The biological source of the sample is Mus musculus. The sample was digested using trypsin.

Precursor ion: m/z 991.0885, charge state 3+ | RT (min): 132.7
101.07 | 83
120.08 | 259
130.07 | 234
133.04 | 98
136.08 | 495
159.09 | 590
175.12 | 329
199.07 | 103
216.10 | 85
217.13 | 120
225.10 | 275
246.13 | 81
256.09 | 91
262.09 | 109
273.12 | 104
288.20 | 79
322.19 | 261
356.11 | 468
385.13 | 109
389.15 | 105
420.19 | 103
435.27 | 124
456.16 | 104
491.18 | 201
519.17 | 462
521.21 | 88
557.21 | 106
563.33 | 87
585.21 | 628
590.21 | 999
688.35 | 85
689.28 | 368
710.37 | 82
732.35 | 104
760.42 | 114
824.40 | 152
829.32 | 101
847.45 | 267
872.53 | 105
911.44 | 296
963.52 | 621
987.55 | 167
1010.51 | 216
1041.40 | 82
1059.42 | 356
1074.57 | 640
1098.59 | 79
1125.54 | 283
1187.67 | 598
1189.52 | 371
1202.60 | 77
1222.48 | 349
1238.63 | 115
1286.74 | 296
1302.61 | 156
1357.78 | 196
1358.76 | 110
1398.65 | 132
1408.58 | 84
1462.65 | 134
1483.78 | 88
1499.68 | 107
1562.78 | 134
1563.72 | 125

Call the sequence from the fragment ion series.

Given a precursor m/z of 991.0885 and a charge of 3+, the neutral mass equals 2970.244 Da.

y series, C-terminal end first, starting from the mass of water plus a proton (19.018):
y1 175.12: +156.10 = R
y2 322.19: +147.07 = F
y3 435.27: +113.08 = L/I
y4 563.33: +128.06 = Q
y5 710.37: +147.04 = M(+15.99)
y6 824.40: +114.03 = N
y7 911.44: +87.04 = S
y9 1189.52: +278.08 = maybe D + Y, or M + M(+15.99); order not shown
y10 1302.61: +113.09 = L/I
y11 1462.65: +160.04 = C(+57.02)
The gap from the last y ion to the whole peptide (MH+) is 1508.60, which corresponds to a stretch that the mass alone does not identify

b series from the N-terminal end, starting value H+ (1.007):
b2 225.10: +224.09 = maybe H + S; order not shown
b3 385.13: +160.03 = C(+57.02)
b4 456.16: +71.03 = A
b5 585.21: +129.05 = E
b7 829.32: +244.11 = maybe F + P, or L/I + M; order not shown
b9 1059.42: +230.10 = maybe E + T, or M + V; order not shown
b10 1222.48: +163.06 = Y
b11 1408.58: +186.10 = W

Given the precursor mass, the b ion at 1408.58 and the y ion at 1462.65 break bonds that are 101.03 apart: T

The steps fix <224.09>C[Carbamidomethyl]AE<244.11><230.10>YWTC[Carbamidomethyl]L<278.08>SNM[Oxidation]QLFR, where a mass stands for residues that they leave open. L is written for L/I.

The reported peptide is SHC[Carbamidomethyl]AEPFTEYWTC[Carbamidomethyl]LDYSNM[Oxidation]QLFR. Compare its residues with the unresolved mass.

224.09 = SH (calculated 224.091)
244.11 = PF (calculated 244.121)
230.10 = TE (calculated 230.090)
278.08 = DY (calculated 278.090)
Total: 2970.241 Da calculated, 2970.244 Da from the precursor.

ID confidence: 0.99
Annotated peaks: b5 (585.21), immonium W (159.09), immonium Y (136.08), y9 (1189.52), b9 (1059.42), b10 (1222.48), y1 (175.12), y7 (911.44), y9-CH4SO (1125.54), b2 (225.10), y7-CH4SO (847.45), y2 (322.19), immonium F (120.08), y8-CH4SO (1010.51), y10 (1302.61), y6 (824.40), y11 (1462.65), y11-CH4SO (1398.65), y3 (435.27), b3 (385.13), a5 (557.21), int C[Carbamidomethyl]LD (389.15), b4 (456.16), b7 (829.32), immonium C(cam) (133.04), b9-H2O++ (521.21), y4 (563.33), b11 (1408.58), immonium Q (101.07), y5 (710.37), b9-H2O (1041.40)